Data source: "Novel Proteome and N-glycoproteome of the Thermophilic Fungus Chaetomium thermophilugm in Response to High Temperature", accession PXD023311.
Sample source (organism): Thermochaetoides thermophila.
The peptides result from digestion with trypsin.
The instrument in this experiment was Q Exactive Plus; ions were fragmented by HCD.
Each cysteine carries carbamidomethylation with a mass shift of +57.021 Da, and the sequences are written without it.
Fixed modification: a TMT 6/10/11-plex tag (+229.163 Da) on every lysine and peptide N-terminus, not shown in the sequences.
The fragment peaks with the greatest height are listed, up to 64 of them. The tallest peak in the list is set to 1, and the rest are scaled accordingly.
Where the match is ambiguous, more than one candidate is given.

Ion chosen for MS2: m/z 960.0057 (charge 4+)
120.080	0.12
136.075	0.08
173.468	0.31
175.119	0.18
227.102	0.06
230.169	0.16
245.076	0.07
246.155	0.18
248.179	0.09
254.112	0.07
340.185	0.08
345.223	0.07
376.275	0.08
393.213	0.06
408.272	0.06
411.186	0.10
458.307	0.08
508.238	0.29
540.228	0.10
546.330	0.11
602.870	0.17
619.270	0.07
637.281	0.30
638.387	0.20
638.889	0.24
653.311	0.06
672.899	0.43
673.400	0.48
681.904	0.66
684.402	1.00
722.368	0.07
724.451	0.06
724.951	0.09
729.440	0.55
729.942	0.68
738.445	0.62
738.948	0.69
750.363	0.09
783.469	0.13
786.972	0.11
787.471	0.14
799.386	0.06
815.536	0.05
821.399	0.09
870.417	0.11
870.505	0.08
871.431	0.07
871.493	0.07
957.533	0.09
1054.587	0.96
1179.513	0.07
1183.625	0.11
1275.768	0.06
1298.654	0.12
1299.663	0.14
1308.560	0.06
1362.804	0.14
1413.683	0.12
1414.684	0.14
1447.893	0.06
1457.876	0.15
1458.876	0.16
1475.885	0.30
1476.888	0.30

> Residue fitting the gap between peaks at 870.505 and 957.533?
The match is serine (S): gap 87.028, residue mass 87.032.

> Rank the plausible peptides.
LKDEFIASLPPPTDELAQDDEPSSVPELVAR
P(correct): 99%

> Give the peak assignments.
mz,ion
175.119,y1
246.155,y2
345.223,y3
458.307,y4
684.402,y6
783.469,y7
870.505,y8
957.533,y9
1054.587,y10
1183.625,y11
1298.654,y12
1413.683,y13
815.536,b3
408.272,b3 2+
546.330,b5 2+
602.870,b6 2+
1275.768,b7
638.387,b7 2+
1362.804,b8
681.904,b8 2+
1475.885,b9
738.445,b9 2+
786.972,b10 2+
672.899,b8-H2O 2+
1457.876,b9-H2O
729.440,b9-H2O 2+
1447.893,a9
227.102,int(EP)
245.076,int(DE)
340.185,int(PEL)
393.213,int(PPPT)
411.186,int(PPTD)
508.238,int(PPPTD)
540.228,int(PPTDE)
637.281,int(PPPTDE)
653.311,int(PPTDEL)
120.080,F immonium
230.169,whole tag
638.889,b7 2+ isotope
673.400,b8-H2O 2+ isotope
729.942,b9-H2O 2+ isotope
738.948,b9 2+ isotope
787.471,b10 2+ isotope
1299.663,y12 isotope
1414.684,y13 isotope
1458.876,b9-H2O isotope
1476.888,b9 isotope

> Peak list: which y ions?
y1, y2, y3, y4, y6, y7, y8, y9, y10, y11, y12 and y13.

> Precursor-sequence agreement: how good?
The m/z calculates to 960.0107, so the error is -5.2 ppm.

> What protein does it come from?
Fatty acid synthase subunit beta (CTHT_0037750, G0S867, Chaetomium thermophilum), residues 48 to 78.

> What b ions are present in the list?
b3, b5, b6, b7, b8, b9 and b10.